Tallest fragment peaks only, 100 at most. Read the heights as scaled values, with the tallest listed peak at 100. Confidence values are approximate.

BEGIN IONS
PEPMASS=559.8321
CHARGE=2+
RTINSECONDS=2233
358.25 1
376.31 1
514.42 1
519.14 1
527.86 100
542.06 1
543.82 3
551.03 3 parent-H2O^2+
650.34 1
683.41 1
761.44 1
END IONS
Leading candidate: (tmt)-QVLLNM(ox)R
Reliability: 90%
Mods: a TMT 6/10/11-plex tag on the N-terminus and oxidation on M6
Chemical formula: C45[13C]4H88N13[15N]O13S
Calculated mass: 1117.6481 Da
Precursor error: +1.4 ppm
Matched intensity: 2%
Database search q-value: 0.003
From protein: Tyrosine-protein phosphatase non-receptor type 2 (PTPN2, P17706)
Location: 246-252
Protein's organism: Homo sapiens
Observed mass: 1117.650 Da

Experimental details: Organism of origin: Homo sapiens. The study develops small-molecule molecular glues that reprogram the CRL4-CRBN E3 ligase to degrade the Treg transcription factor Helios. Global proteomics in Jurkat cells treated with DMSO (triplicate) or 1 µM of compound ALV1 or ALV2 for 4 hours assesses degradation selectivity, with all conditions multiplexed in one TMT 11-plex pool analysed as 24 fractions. The sample: run type: fraction series; strain: Jurkat; material: cells; health: T-cell acute lymphoblastic leukemia cell line; time: 4 hours; tmt channels: vehicle (DMSO) x3, ALV1 1 µM, ALV2 1 µM; fraction: 7. The protein sample was treated with trypsin for digestion. Spectra from Orbitrap Fusion Lumos, fragmentation method CID. Fragments were measured at unit resolution, so match them within 0.5 m/z.